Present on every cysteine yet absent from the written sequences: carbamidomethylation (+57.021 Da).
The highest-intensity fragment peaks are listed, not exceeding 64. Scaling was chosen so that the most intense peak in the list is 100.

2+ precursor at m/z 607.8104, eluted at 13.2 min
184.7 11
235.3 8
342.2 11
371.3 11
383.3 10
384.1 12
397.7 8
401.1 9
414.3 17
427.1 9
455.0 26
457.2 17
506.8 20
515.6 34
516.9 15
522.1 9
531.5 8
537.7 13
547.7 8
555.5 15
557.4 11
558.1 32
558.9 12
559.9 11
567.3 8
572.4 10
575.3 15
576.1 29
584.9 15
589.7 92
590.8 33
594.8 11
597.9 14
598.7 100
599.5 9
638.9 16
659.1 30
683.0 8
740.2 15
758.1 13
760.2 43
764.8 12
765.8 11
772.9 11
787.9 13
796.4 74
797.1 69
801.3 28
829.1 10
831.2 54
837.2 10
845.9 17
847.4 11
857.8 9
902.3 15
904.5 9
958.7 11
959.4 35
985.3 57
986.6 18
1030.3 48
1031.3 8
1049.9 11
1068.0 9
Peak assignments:
b5: 384.1
b6: 455.0
y3: 457.2
y10 2+: 515.6
y4: 558.1
y4 isotope: 558.9
precursor-H2O 2+: 598.7
y5: 659.1
b9-H2O: 740.2
b9: 758.1
y6: 760.2
y7: 831.2
y8: 902.3
y9: 959.4
y10: 1030.3
y10 isotope: 1031.3
Rank 1: IAAGAATTTYM[Oxidation]K
Estimated probability: 99%
Modified residues: oxidation on M11 | Formula: C52H87N13O18S | Calculated mass: 1213.6013 Da | Mass error: +4.1 ppm | Matched intensity: 37% | Cleavages seen: 8 of 11 | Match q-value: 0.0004 | Order not fixed by the main ion series: I1-A2, Y10-K12

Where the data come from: In terms of species, the sample is from Trichococcus patagoniensis. Conditions of this sample: strain: DSM 18806T; material: cells; treatment: growth at 30 °C; extract: French press lysate, in-gel tryptic digest; fraction: gel slice c. Proteins were subjected to digestion with trypsin. These are CID spectra acquired on LTQ Orbitrap. Low-resolution MS/MS; allow 0.5 m/z on fragment masses.